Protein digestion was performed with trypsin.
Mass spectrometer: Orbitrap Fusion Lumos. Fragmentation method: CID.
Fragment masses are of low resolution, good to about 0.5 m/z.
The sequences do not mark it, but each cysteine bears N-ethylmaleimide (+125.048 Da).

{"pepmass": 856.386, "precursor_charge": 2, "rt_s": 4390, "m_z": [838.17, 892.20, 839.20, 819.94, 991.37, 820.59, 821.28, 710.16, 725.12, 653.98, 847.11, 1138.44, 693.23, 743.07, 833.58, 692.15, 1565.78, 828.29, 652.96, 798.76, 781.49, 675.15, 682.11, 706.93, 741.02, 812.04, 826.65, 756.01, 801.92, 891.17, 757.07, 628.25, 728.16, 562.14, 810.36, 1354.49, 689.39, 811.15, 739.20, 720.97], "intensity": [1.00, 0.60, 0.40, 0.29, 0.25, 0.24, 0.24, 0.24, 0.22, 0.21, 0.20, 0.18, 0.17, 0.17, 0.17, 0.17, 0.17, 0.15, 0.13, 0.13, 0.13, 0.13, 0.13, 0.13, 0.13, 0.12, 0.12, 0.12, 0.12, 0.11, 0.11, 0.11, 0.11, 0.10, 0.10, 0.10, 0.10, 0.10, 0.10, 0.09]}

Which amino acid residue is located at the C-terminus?
K (lysine).

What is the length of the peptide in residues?
The peptide has 14 residues.

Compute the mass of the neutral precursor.
From (m/z − 1.00728) × 2 we get 1710.757 Da.

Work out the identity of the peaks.
693.23,y6
821.28,y7 +Q
892.20,y8 +A
991.37,y9 +V
1138.44,y10 +F
1354.49,y12 +TD
720.97,b5
891.17,b7 +VA
562.14,y5-NH3
675.15,y6-H2O
847.11,precursor-H2O++

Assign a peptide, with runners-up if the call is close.
CETDFVAQNADFVK
Probability correct: 99%

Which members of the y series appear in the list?
y6, y7, y8, y9, y10 and y12.